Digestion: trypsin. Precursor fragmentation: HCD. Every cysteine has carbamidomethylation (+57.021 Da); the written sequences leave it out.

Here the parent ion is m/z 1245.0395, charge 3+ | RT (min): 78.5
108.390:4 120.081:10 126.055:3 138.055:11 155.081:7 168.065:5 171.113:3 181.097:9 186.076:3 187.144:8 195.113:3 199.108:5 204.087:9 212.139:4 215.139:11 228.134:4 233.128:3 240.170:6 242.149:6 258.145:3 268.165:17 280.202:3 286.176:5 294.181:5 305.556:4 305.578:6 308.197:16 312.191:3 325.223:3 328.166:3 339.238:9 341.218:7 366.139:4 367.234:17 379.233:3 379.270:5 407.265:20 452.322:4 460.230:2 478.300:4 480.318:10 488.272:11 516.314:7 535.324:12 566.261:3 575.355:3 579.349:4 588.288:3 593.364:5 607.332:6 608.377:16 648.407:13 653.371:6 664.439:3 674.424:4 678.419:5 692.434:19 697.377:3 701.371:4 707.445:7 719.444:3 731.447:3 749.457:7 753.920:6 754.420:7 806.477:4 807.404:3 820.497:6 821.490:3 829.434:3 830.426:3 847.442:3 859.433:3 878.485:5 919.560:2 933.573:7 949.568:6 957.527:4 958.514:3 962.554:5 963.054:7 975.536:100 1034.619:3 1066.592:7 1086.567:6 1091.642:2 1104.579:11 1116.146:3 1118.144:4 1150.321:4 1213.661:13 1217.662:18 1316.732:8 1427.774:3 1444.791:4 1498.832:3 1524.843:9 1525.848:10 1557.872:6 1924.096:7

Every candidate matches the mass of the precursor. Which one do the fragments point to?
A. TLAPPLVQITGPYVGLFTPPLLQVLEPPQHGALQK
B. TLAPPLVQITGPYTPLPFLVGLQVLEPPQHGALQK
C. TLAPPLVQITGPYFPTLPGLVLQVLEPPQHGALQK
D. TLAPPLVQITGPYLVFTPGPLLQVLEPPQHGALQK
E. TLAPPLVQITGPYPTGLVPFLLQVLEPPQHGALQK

Option C. b and y ions that find a matching peak: 18 for A, 18 for B, 22 for C, 18 for D and 18 for E.

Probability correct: 99%
Marked peaks: {"imm. F": 120.081, "internal-GP": 155.081, "internal-GL": 171.113, "internal-PT-H2O": 181.097, "a2": 187.144, "internal-PP": 195.113, "internal-PT": 199.108, "b2": 215.139, "internal-VQ": 228.134, "internal-QI": 242.149, "y2-NH3": 258.145, "b3-H2O": 268.165, "b3": 286.176, "internal-PTL-H2O": 294.181, "internal-PPL": 308.197, "internal-PTL": 312.191, "internal-LVQ": 341.218, "internal-PGLV": 367.234, "internal-LAPP": 379.233, "internal-PPLV": 407.265, "internal-PPQH": 460.230, "internal-PGLVL": 480.318, "y9²⁺": 488.272, "y5": 516.314, "internal-PPLVQ": 535.324, "b6-H2O": 575.355, "internal-PTLPGL": 579.349, "internal-PPQHGA": 588.288, "b6": 593.364, "internal-PGLVLQ": 608.377, "internal-PPLVQI": 648.407, "y6": 653.371, "a7": 664.439, "b7-H2O": 674.424, "b7": 692.434, "b8": 820.497, "y8": 878.485, "b9": 933.573, "y9-NH3": 958.514, "y18²⁺": 962.554, "y18²⁺ M+1": 963.054, "y9": 975.536, "b10": 1034.619, "y10-H2O": 1086.567, "b11": 1091.642, "y10": 1104.579, "y21²⁺": 1118.144, "y11": 1217.662, "y12": 1316.732, "y13-NH3": 1427.774, "y13": 1444.791, "b14": 1498.832, "y14": 1557.872, "y18": 1924.096}